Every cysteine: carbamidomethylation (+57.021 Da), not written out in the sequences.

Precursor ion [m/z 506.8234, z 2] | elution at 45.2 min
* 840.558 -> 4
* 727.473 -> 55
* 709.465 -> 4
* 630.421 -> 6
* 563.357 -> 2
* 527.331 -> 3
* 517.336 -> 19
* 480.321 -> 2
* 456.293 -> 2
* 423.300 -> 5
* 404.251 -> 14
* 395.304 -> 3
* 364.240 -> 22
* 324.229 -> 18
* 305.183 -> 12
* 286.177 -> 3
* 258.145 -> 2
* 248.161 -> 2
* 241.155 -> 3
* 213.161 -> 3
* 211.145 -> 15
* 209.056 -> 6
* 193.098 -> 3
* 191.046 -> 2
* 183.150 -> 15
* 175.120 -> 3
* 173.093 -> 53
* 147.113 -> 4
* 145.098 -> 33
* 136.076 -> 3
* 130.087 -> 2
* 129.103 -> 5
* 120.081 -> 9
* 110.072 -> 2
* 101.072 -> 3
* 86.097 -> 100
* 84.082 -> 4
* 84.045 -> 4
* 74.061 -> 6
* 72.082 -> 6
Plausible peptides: {"TAIPILVGTK": "secure"}
Monoisotopic mass: 1011.6328 Da
Precursor mass error: -0.6 ppm
Matched intensity: 90%
Species: Gibberella zeae
Stretches of unproven order: T1-A2
Fragment ions:
* 840.558 -> 4 <y8>
* 727.473 -> 55 <y7>
* 709.465 -> 4 <y7-H2O>
* 630.421 -> 6 <y6>
* 563.357 -> 2 <unknown>
* 527.331 -> 3 <unknown>
* 517.336 -> 19 <y5>
* 480.321 -> 2 <internal PILVG>
* 456.293 -> 2 <unknown>
* 423.300 -> 5 <internal PILV>
* 404.251 -> 14 <y4>
* 395.304 -> 3 <unknown>
* 364.240 -> 22 <y7^2+>
* 324.229 -> 18 <internal IPI>
* 305.183 -> 12 <y3>
* 286.177 -> 3 <b3>
* 258.145 -> 2 <internal VGT>
* 248.161 -> 2 <y2>
* 241.155 -> 3 <unknown>
* 213.161 -> 3 <internal LV>
* 211.145 -> 15 <internal IP>
* 209.056 -> 6 <unknown>
* 193.098 -> 3 <unknown>
* 191.046 -> 2 <unknown>
* 183.150 -> 15 <internal IP-CO>
* 175.120 -> 3 <unknown>
* 173.093 -> 53 <b2>
* 147.113 -> 4 <y1>
* 145.098 -> 33 <a2>
* 136.076 -> 3 <unknown>
* 130.087 -> 2 <y1-NH3>
* 129.103 -> 5 <y1-H2O>
* 120.081 -> 9 <unknown>
* 110.072 -> 2 <unknown>
* 101.072 -> 3 <unknown>
* 86.097 -> 100 <imm(L/I)>
* 84.082 -> 4 <imm(K-NH3)>
* 84.045 -> 4 <unknown>
* 74.061 -> 6 <a1>
* 72.082 -> 6 <imm(V)>

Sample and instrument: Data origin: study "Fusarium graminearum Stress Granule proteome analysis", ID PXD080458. The sample analysed here came from Fusarium graminearum. Sample conditions: extract: stress granule-enriched fraction. Digestion of the proteins employed trypsin. Instrument used: Q Exactive.